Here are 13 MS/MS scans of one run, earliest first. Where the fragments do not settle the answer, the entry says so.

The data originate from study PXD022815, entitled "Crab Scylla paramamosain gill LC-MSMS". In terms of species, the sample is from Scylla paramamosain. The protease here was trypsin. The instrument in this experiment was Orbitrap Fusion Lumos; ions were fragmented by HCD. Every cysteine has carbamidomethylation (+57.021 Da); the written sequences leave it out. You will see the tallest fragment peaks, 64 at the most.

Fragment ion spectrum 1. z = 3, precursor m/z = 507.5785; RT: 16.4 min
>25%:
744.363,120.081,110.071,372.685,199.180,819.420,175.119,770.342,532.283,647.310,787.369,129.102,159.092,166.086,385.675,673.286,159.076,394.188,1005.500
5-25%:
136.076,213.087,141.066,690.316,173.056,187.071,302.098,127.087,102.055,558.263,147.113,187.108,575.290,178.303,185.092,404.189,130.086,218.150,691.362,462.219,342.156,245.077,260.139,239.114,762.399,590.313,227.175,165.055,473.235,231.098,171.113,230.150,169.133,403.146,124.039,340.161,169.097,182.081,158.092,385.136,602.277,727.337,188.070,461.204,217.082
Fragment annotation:
147.11  y1
218.15  y2
462.22  y4
590.31  y5
691.36  y6
762.40  y7
819.42  y8
1005.50  y9
171.11  b2
129.10  y1-H2O
130.09  y1-NH3
102.06  imm(E)
159.09  imm(W)
Best hit: IGDETWGATKDEAK [strong]

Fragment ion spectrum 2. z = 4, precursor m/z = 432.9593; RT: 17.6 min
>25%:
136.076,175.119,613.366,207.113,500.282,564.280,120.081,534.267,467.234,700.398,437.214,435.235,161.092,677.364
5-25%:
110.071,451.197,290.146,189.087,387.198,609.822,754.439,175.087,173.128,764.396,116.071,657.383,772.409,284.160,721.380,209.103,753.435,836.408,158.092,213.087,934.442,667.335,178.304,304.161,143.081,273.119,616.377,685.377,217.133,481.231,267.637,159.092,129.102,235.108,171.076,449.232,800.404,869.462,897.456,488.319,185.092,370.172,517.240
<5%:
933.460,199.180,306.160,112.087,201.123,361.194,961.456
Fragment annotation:
175.12  y1
290.15  y2
437.21  y3
534.27  y4
267.64  y4++
451.20  y7++
235.11  b2
158.09  y1-NH3
273.12  y2-NH3
517.24  y4-NH3
934.44  y8-CH4SO
207.11  a2
304.16  a3
112.09  imm(R-NH3)
120.08  imm(F)
136.08  imm(Y)
Best hit: AYPDKRPM(ox)GYPFDR [strong]

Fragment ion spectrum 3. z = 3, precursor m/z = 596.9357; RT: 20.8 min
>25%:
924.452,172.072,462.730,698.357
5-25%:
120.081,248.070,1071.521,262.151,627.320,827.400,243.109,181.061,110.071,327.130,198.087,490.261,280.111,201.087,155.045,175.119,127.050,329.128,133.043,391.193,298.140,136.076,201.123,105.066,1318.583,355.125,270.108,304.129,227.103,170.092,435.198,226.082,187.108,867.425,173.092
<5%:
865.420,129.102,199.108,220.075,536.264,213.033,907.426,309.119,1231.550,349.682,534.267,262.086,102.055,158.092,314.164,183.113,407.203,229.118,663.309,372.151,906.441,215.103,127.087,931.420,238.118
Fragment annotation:
175.12  y1
262.15  y2
391.19  y3
490.26  y4
627.32  y5
314.16  y5++
698.36  y6
349.68  y6++
827.40  y7
924.45  y8
462.73  y8++
1071.52  y9
536.26  y9++
1231.55  y10
1318.58  y11
172.07  b2
243.11  b3
372.15  b4
158.09  y1-NH3
906.44  y8-H2O
907.43  y8-NH3
155.05  b2-NH3
226.08  b3-NH3
355.13  b4-NH3
173.09  AE-CO internal
187.11  VS internal
199.11  PE-CO internal
201.09  AE internal
201.12  EV-CO internal
220.08  SC-CO internal
227.10  PE internal
229.12  EV internal
248.07  SC internal
298.14  PEA internal
435.20  PEAH internal
534.27  PEAHV internal
663.31  PEAHVE internal
102.06  imm(E)
110.07  imm(H)
120.08  imm(F)
133.04  imm(C(cam))
Best hit: GNAEVSCFPEAHVESR [very strong]

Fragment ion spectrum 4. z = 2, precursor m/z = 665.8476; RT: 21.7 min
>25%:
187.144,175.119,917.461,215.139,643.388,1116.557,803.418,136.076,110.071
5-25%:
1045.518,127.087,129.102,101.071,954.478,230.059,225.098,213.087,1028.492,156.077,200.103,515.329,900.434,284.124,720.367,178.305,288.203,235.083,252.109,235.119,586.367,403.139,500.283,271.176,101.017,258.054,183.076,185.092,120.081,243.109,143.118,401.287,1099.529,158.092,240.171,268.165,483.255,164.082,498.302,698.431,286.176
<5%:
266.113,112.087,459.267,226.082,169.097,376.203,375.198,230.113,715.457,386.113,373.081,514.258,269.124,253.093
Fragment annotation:
175.12  y1
288.20  y2
401.29  y3
515.33  y4
586.37  y5
643.39  y6
803.42  y7
917.46  y8
1045.52  y9
1116.56  y10
215.14  b2
286.18  b3
158.09  y1-NH3
271.18  y2-NH3
498.30  y4-NH3
900.43  y8-NH3
1028.49  y9-NH3
1099.53  y10-NH3
268.17  b3-H2O
187.14  a2
200.10  AQ internal
243.11  QN internal
403.14  QNC internal
101.07  imm(Q)
112.09  imm(R-NH3)
Best hit: TLAQNCGANIIR [very strong]

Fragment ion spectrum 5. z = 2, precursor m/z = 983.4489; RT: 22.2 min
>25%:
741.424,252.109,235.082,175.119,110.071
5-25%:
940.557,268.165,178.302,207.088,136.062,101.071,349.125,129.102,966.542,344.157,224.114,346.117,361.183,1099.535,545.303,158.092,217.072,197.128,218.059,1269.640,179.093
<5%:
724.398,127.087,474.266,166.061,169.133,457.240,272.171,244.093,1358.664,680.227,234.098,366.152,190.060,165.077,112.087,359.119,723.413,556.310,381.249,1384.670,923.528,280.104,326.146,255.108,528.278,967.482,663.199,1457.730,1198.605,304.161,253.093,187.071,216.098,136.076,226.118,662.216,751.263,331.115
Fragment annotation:
175.12  y1
304.16  y2
361.18  y3
474.27  y4
545.30  y5
741.42  y7
1099.54  y10
1198.61  y11
1269.64  y12
1384.67  y13
252.11  b2
366.15  b3
158.09  y1-NH3
344.16  y3-NH3
457.24  y4-NH3
528.28  y5-NH3
723.41  y7-H2O
724.40  y7-NH3
967.48  y9-NH3
234.10  b2-H2O
235.08  b2-NH3
349.13  b3-NH3
680.23  b6-NH3
751.26  b7-NH3
224.11  a2
169.13  PV-CO internal
187.07  DA internal
197.13  PV internal
216.10  NT internal
244.09  DQ internal
268.17  PVA internal
359.12  DQD internal
381.25  PVAL internal
101.07  imm(Q)
110.07  imm(H)
112.09  imm(R-NH3)
Best hit: NHNTDDAVDQDPVALGER [very strong]

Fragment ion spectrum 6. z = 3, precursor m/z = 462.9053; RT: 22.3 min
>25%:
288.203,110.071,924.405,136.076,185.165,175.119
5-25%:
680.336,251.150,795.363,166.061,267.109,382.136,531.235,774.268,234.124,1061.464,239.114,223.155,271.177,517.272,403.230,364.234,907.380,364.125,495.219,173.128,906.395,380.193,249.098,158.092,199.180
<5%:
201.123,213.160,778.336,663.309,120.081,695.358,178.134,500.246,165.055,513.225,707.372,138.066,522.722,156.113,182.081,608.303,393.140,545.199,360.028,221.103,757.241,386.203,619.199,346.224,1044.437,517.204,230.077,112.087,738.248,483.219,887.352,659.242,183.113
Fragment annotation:
175.12  y1
288.20  y2
403.23  y3
517.27  y4
680.34  y5
795.36  y6
924.41  y7
1061.46  y8
531.24  y8++
213.16  b2
707.37  b6
158.09  y1-NH3
271.18  y2-NH3
386.20  y3-NH3
500.25  y4-NH3
663.31  y5-NH3
778.34  y6-NH3
906.40  y7-H2O
907.38  y7-NH3
1044.44  y8-NH3
522.72  y8-NH3++
185.17  a2
223.16  IH-CO internal
230.08  ND internal
239.11  HE-CO internal
249.10  HE-H2O internal
251.15  IH internal
267.11  HE internal
364.13  HED-H2O internal
364.23  IIH internal
380.19  IHE internal
382.14  HED internal
393.14  DYN internal
495.22  IHED internal
545.20  HEDY internal
110.07  imm(H)
112.09  imm(R-NH3)
136.08  imm(Y)
Best hit: VIIHEDYNDLR [very strong]

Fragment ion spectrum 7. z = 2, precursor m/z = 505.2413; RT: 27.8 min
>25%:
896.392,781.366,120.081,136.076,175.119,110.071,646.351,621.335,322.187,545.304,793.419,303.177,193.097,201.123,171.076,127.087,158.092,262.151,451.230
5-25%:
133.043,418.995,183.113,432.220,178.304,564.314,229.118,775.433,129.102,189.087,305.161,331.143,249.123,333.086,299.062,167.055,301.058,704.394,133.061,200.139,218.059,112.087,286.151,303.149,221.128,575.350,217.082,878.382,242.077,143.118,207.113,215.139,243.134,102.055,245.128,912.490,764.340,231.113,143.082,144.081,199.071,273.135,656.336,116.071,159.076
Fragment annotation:
175.12  y1
322.19  y2
451.23  y3
564.31  y4
621.34  y5
781.37  y6
896.39  y7
229.12  b2
158.09  y1-NH3
305.16  y2-NH3
764.34  y6-NH3
878.38  y7-H2O
201.12  a2
215.14  LE-CO internal
218.06  CG internal
243.13  LE internal
331.14  CGL internal
333.09  DCG internal
102.06  imm(E)
112.09  imm(R-NH3)
120.08  imm(F)
133.04  imm(C(cam))
Best hit: IDCGLEFR [very strong]

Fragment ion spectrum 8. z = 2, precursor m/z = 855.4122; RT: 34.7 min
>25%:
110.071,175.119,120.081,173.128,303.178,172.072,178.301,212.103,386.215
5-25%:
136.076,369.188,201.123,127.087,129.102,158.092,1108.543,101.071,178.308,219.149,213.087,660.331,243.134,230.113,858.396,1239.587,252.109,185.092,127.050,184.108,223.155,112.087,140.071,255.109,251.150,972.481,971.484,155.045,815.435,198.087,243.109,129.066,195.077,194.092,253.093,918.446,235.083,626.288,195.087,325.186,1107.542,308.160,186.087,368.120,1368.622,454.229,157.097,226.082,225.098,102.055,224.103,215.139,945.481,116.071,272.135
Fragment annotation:
175.12  y1
386.22  y3
815.44  y8
1107.54  y10
230.11  b2
158.09  y1-NH3
272.14  y2-NH3
369.19  y3-NH3
212.10  b2-H2O
213.09  b2-NH3
325.19  b3-H2O
454.23  b4-H2O
101.07  a1
102.06  imm(E)
112.09  imm(R-NH3)
136.08  imm(Y)
Best hit: QTLEMYESATGIPNR [strong]

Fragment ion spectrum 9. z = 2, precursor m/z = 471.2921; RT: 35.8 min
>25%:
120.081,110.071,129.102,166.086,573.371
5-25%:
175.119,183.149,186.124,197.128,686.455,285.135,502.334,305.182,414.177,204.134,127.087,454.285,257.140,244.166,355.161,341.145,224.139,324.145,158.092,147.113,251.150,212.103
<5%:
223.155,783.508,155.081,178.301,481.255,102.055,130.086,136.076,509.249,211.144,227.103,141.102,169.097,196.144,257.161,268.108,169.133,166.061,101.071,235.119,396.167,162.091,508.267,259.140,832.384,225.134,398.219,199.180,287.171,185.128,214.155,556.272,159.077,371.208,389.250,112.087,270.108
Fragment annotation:
175.12  y1
389.25  y3
502.33  y4
573.37  y5
686.46  y6
783.51  y7
159.08  b2
158.09  y1-NH3
259.14  y2-NH3
112.09  imm(R-NH3)
Best hit: TGPIALLTR [very strong]

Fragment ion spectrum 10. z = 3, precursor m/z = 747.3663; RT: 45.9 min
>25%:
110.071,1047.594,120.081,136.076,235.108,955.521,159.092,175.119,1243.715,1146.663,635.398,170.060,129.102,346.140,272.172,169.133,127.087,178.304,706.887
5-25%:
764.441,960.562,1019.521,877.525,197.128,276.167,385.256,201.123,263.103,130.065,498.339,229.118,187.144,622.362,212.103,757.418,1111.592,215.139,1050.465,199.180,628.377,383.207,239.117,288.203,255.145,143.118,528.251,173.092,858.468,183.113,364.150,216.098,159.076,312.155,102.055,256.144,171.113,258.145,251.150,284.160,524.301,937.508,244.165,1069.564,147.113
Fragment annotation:
175.12  y1
1019.52  y9
263.10  b2
364.15  b3
628.38  y6-CH4SO
757.42  y7-CH4SO
858.47  y8-CH4SO
955.52  y9-CH4SO
1069.56  y10-CH4SO
346.14  b3-H2O
235.11  a2
102.06  imm(E)
120.08  imm(F)
Best hit: DFTATGVITNSNPTEVM(ox)ATVR [weak]
Another precursor seems to contribute: WPVSM(ox)LEHILPR (2+), giving y2 272.17, b3 383.21, y3 385.26, y4 498.34, y5 635.40, y6 764.44, y7 877.53, y9 1111.59

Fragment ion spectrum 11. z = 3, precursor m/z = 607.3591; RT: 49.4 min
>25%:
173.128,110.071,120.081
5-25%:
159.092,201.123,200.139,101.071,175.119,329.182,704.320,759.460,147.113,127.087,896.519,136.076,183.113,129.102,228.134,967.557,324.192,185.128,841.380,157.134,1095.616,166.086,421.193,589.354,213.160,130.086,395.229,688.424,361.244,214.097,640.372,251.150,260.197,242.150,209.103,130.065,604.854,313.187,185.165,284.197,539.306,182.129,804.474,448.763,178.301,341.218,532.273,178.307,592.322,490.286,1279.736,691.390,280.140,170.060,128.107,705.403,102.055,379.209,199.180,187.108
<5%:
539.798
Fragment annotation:
147.11  y1
260.20  y2
361.24  y3
490.29  y4
589.35  y5
688.42  y6
759.46  y7
896.52  y8
448.76  y8++
967.56  y9
1095.62  y10
604.85  y11++
1279.74  y12
640.37  y12++
201.12  b2
329.18  b3
129.10  y1-H2O
130.09  y1-NH3
539.31  y10-H2O++
539.80  y10-NH3++
183.11  b2-H2O
173.13  a2
157.13  LA-CO internal
185.13  LA internal
185.17  VL-CO internal
200.14  QV-CO internal
209.10  AH internal
213.16  VL internal
228.13  QV internal
242.15  IQ internal
280.14  AHA internal
284.20  VLA internal
313.19  AIQ internal
341.22  IQV internal
379.21  AHAV internal
101.07  imm(Q)
102.06  imm(E)
110.07  imm(H)
Best hit: SIQVLAIQAHAVVETLK [very strong]

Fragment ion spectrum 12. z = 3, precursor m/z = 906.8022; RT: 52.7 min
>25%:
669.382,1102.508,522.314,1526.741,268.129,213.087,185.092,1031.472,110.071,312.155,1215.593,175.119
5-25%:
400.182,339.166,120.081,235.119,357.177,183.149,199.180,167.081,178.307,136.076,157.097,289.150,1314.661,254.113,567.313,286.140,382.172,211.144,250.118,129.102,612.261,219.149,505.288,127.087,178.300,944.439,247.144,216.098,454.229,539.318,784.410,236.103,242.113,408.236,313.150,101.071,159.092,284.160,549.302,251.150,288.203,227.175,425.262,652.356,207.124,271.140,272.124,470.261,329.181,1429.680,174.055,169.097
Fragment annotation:
175.12  y1
288.20  y2
425.26  y3
522.31  y4
669.38  y5
784.41  y6
944.44  y7
1031.47  y8
1102.51  y9
1215.59  y10
1314.66  y11
1429.68  y12
1526.74  y13
227.18  b2
408.24  y3-NH3
505.29  y4-NH3
652.36  y5-NH3
199.18  a2
157.10  PS-CO internal
167.08  PS-H2O internal
169.10  AP internal
183.15  LP-CO internal
185.09  PS internal
207.12  PH-CO internal
211.14  LP internal
213.09  PD internal
216.10  SQ internal
235.12  PH internal
251.15  HI internal
254.11  PSS-H2O internal
268.13  PST-H2O internal
272.12  PSS internal
286.14  PST internal
312.16  PDV internal
313.15  SQP internal
357.18  PSTA internal
400.18  PSSQ internal
454.23  PSTAP internal
567.31  PSTAPL internal
612.26  PSSQPD internal
101.07  imm(Q)
110.07  imm(H)
120.08  imm(F)
Best hit: LLPSTAPLPSSQPDVIASCDFPHIR [very strong]

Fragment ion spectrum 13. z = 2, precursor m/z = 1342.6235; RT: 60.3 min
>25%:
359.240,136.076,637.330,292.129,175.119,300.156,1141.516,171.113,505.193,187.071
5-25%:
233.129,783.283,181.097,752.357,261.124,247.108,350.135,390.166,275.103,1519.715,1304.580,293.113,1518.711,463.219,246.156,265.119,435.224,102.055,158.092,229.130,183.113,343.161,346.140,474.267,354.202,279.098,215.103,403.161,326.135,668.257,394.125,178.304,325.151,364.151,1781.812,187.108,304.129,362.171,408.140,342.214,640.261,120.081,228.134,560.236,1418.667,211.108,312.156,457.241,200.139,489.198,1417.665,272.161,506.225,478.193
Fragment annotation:
175.12  y1
246.16  y2
359.24  y3
474.27  y4
637.33  y5
752.36  y6
1141.52  y9
1304.58  y10
1417.67  y11
1518.71  y12
171.11  b2
300.16  b3
463.22  b4
158.09  y1-NH3
229.13  y2-NH3
342.21  y3-NH3
457.24  y4-NH3
272.16  a3
435.22  a4
187.07  GE internal
187.11  VD-CO internal
200.14  QV-CO internal
215.10  VD internal
228.13  QV internal
233.13  YP-CO internal
261.12  YP internal
265.12  EY-CO internal
275.10  EY-H2O internal
279.10  DY internal
292.13  YQ internal
293.11  EY internal
343.16  QVD internal
346.14  FDT-H2O internal
350.14  GEY internal
362.17  DVF internal
364.15  FDT internal
390.17  PYE internal
394.13  DYD internal
408.14  YED internal
478.19  GEYQ internal
505.19  PYED internal
506.23  YQVD internal
668.26  PYEDY internal
783.28  PYEDYD internal
102.06  imm(E)
120.08  imm(F)
136.08  imm(Y)
1418.67  y11 isotope
1519.72  y12 isotope
Best hit: LGEYQVDVFDTLYPYEDYDLAR [very strong]